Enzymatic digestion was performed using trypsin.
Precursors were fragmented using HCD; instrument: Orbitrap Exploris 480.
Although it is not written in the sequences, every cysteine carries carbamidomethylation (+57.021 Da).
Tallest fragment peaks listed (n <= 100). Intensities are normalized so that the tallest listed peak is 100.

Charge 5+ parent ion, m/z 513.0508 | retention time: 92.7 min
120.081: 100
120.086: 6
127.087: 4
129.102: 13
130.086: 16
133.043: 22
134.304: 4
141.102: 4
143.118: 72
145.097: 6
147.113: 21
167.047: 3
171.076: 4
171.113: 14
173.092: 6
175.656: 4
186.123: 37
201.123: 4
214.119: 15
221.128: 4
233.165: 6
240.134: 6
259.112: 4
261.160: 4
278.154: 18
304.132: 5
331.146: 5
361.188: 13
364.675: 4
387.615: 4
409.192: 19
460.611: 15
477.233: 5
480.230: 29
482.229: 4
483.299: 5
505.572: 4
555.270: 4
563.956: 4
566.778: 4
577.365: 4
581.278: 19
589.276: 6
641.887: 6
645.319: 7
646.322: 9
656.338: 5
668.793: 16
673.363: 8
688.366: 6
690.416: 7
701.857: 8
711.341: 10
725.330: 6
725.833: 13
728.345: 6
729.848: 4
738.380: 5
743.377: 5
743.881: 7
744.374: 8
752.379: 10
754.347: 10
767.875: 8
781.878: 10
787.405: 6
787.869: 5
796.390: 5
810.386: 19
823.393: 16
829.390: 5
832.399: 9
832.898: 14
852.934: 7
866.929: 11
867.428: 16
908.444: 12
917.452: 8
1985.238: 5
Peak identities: 120.08: F immonium, 129.10: y1-H2O+, 130.09: y1-NH3+, 133.04: C(cam) immonium, 143.12: a2+, 145.10: internal-TA-CO, 147.11: y1+, 171.11: b2+, 173.09: internal-TA, 278.15: y2+, 304.13: internal-TAM, 331.15: b3+, 364.68: y6++, 409.19: y3+, 480.23: y4+, 581.28: y5+, 728.35: y6+, 744.37: y19+++, 810.39: b14++, 829.39: y7+, 866.93: b15++, 867.43: b15++ iso1, 908.44: b16-H2O++, 917.45: b16++
Candidates, best first: {"GLCTGCSRLDRTEIITFTAMMK": "90%"}
Chemical formula: C106H181N31O34S4
Monoisotopic mass: 2560.2270 Da
Share of listed intensity explained: 53%
Bond coverage: 10 of 21
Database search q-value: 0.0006
Neutral mass: 2560.218 Da
Order not fixed by the main ion series: G1-L2, T4-I14